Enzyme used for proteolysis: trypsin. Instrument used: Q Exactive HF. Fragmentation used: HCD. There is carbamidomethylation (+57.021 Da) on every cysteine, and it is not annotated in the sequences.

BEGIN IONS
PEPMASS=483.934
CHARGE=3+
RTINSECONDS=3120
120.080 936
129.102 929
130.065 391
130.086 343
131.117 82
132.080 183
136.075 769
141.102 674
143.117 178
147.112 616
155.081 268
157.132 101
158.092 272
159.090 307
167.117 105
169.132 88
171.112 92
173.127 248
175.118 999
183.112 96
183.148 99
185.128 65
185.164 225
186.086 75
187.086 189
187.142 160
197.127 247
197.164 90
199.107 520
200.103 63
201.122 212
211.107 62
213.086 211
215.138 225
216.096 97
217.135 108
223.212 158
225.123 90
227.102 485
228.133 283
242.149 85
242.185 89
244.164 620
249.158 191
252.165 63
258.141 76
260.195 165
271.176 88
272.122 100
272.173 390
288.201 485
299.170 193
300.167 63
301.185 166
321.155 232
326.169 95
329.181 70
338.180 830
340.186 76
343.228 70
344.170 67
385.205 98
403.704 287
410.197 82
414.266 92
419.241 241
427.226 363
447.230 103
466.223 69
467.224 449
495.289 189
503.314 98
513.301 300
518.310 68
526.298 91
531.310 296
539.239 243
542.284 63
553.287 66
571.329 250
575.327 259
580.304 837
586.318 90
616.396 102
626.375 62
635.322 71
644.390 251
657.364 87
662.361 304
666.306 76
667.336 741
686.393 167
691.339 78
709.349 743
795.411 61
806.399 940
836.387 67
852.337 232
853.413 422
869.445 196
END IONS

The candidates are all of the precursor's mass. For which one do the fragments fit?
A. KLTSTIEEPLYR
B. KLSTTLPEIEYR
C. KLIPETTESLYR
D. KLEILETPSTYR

Answer: B
Matched fragment ions of the b and y series: 8 for A, 10 for B, 5 for C and 4 for D.

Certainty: confident
Ion assignments: 175.118 = y1, 338.180 = y2, 467.224 = y3, 580.304 = y4, 709.349 = y5, 806.399 = y6, 403.704 = y6²⁺, 242.185 = b2, 531.310 = b5, 644.390 = b6, 158.092 = y1-NH3, 321.155 = y2-NH3, 691.339 = y5-H2O, 513.301 = b5-H2O, 626.375 = b6-H2O, 503.314 = a5, 616.396 = a6, 340.186 = internal-LPE, 136.075 = immonium Y